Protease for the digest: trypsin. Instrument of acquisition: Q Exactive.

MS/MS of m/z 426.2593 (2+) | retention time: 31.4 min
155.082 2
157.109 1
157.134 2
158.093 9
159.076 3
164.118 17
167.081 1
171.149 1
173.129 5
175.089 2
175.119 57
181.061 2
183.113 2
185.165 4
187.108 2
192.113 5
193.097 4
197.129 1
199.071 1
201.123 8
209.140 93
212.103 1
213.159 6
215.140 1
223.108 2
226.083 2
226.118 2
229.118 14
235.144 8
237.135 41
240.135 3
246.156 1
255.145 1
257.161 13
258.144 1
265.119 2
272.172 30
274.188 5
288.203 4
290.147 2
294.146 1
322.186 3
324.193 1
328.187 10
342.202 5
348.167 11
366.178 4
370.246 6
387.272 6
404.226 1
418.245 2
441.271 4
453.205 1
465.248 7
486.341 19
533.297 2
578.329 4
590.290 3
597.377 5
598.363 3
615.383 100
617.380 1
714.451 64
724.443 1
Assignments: 175.119 = y1 | 274.188 = y2 | 387.272 = y3 | 486.341 = y4 | 615.383 = y5 | 714.451 = y6 | 237.135 = b2 | 366.178 = b3 | 465.248 = b4 | 578.329 = b5 | 157.109 = y1-18 | 158.093 = y1-17 | 257.161 = y2-17 | 370.246 = y3-17 | 597.377 = y5-18 | 348.167 = b3-18 | 209.140 = a2 | 185.165 = VI-28 internal | 201.123 = VE-28 internal | 213.159 = VI internal | 229.118 = VE internal | 324.193 = EVI-18 internal | 328.187 = VEV internal | 342.202 = EVI internal | 441.271 = VEVI internal
Rank 1: HVEVIVR, firm, 99%
PTMs: none
Elemental formula: C38H66N12O10
Monoisotopic mass: 850.5025 Da
Mass error: +1.8 ppm
Intensity explained: 80%
Bond coverage: 6 of 6
Residues the ladder does not order: none